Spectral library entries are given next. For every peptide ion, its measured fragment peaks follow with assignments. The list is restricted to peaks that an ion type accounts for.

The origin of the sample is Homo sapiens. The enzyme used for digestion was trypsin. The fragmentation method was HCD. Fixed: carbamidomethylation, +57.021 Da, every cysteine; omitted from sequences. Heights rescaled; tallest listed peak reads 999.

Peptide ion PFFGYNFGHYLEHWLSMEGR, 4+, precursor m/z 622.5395
120.081; 999 = imm. F | 110.072; 818 = imm. H | 217.134; 784 = a(2)+ | 159.092; 690 = imm. W | 579.256; 622 = y(5)+
692.340; 557 = y(6)+ | 136.076; 470 = imm. Y | 878.420; 291 = y(7)+ | 245.129; 267 = b(2)+ | 173.129; 251 = internal LS-CO
232.141; 212 = y(2)+ | 267.149; 171 = internal FF-CO | 201.124; 131 = internal LS | 807.879; 124 = y(13)++ | 1015.479; 121 = y(8)+
1048.476; 93 = y(17)++ | 1144.521; 90 = y(9)+ | 492.224; 84 = y(4)+ | 938.936; 76 = y(15)++ isotope | 1257.607; 76 = y(10)+
881.413; 74 = y(14)++ | 175.119; 69 = y(1)+ | 195.088; 64 = internal GH | 1420.669; 63 = y(11)+ | 779.368; 63 = y(12)++
710.838; 58 = y(11)++ | 508.242; 57 = y(8)++ | 938.434; 56 = y(15)++ | 352.165; 55 = internal FFG | 358.151; 52 = internal GHY
205.097; 49 = internal FG | 805.366; 49 = b(13)++ | 295.145; 47 = internal FF | 361.183; 45 = y(3)+ | 543.257; 45 = internal HYLE
177.102; 45 = internal FG-CO | 158.093; 43 = y(1)-NH3+
ID confidence: near certain, 99%